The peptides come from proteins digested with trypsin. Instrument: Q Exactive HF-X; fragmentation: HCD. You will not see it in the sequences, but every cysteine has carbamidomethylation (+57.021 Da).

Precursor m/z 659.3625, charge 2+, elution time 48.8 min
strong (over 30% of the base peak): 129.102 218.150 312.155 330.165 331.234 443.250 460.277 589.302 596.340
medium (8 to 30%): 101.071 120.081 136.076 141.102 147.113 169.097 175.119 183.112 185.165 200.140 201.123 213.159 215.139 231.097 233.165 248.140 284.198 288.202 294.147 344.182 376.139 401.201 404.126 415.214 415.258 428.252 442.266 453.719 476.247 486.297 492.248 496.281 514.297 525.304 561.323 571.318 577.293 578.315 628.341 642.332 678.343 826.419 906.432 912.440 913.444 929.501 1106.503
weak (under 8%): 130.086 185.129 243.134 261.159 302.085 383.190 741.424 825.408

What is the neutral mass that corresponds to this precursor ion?
1316.710 Da = 2 × (m/z − 1.00728).

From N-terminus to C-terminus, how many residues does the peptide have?
Residues: 12.

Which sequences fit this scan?
LFQSTLGPQQAK
How sure: high
Alternative assignments: none

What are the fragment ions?
| m/z | ion |
|---|---|
| 101.071 | imm Q |
| 120.081 | imm F |
| 129.102 | y1-H2O+ |
| 130.086 | y1-NH3+ |
| 147.113 | y1+ |
| 200.140 | y2-H2O+ |
| 201.123 | y2-NH3+ |
| 218.150 | y2+ |
| 233.165 | a2+ |
| 261.159 | b2+ |
| 476.247 | b4+ |
| 571.318 | y5+ |
| 577.293 | b5+ |
| 628.341 | y6+ |
| 741.424 | y7+ |
| 929.501 | y9+ |

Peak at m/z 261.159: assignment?
You are looking at b2+ at m/z 261.159, which corresponds to the first 2 residues (LF), charge 1+.